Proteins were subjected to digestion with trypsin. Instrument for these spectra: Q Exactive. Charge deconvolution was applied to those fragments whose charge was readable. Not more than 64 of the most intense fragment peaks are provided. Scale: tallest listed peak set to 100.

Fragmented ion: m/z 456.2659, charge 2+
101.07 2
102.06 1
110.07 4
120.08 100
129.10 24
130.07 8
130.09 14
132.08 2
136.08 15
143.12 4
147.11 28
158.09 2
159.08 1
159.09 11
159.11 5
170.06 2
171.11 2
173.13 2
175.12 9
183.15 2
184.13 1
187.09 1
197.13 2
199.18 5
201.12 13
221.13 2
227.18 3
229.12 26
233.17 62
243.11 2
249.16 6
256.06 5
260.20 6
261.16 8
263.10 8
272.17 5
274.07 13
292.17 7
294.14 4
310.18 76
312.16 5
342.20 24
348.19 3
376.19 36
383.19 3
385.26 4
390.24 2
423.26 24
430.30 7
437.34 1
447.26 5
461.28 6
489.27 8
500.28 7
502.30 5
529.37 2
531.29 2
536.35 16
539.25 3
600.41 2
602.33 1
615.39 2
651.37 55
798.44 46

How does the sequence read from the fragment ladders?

For the precursor at m/z 456.2659 in charge state 2+, the neutral mass is 910.517 Da.

The y series goes from the C-terminus, and its starting value is water plus a proton (19.018):
y1 147.11: +128.09 = K
y2 310.18: +163.07 = Y
y3 423.26: +113.08 = L/I
y4 536.35: +113.09 = L/I
y5 651.37: +115.02 = D
y6 798.44: +147.07 = F
Gap between the last y ion and the whole peptide (MH+): 113.08 = L/I

Stepping through the b ions from the N-terminus, beginning from a proton (1.007):
b2 261.16: +260.15 = a gap that could be F + L/I
b3 376.19: +115.03 = D
b4 489.27: +113.08 = L/I
The last b ion falls 404.24 short of MH+ minus water, which corresponds to an unread stretch

Matched to LFDIIYK, 910.516 Da calc. Telling L from I takes more than these masses.

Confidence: 99%
Peak identities: 120.08 immonium F, 129.10 y1-H2O, 130.09 y1-NH3, 136.08 immonium Y, 147.11 y1, 199.18 internal-II-CO, 201.12 internal-DI-CO, 227.18 internal-II, 229.12 internal-DI, 233.17 a2, 261.16 b2, 263.10 internal-FD, 292.17 y2-H2O, 310.18 y2, 342.20 internal-DII, 348.19 a3, 376.19 b3, 390.24 internal-IIY, 423.26 y3, 447.26 p-H2O++, 461.28 a4, 489.27 b4, 536.35 y4, 651.37 y5, 798.44 y6